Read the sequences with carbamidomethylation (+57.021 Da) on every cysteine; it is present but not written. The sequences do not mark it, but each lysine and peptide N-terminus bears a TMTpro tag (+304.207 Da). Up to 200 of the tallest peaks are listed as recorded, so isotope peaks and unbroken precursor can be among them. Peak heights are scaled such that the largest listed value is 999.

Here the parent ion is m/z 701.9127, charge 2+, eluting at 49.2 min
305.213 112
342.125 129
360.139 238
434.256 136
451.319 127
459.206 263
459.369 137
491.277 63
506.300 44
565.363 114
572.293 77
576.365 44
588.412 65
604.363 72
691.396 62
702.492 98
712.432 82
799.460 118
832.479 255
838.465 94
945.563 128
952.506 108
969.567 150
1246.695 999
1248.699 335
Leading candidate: EGLSFNK, firm
Modifications: only the fixed ones
Molecular formula: C51[13C]14H105N11[15N]4O18
Error: -0.3 ppm
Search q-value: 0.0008
Protein: DBH-like monooxygenase protein 1 (MOXD1, Q6UVY6)
Residues: 533-539
Ion assignments: cleaved tag at 305.213 | b1+ at 434.256 | y1+ at 451.319 | b2+ at 491.277 | y2+ at 565.363 | a3+ at 576.365 | b3+ at 604.363 | b4+ at 691.396 | y3+ at 712.432 | y4+ at 799.460 | b5+ at 838.465 | b6+ at 952.506 | y6+ at 969.567

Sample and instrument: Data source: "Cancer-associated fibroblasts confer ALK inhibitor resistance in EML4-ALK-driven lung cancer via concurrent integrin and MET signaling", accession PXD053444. Species: Homo sapiens. Recorded for this sample: run type: fraction series; extract: whole proteome (no phospho-enrichment); tmt channels: vehicle (DMSO) or ALK inhibitor (AL1), monoculture or coculture with fibroblasts, 4 replicates each; fraction: 18. The peptides come from proteins digested with trypsin. MS instrument: Q Exactive.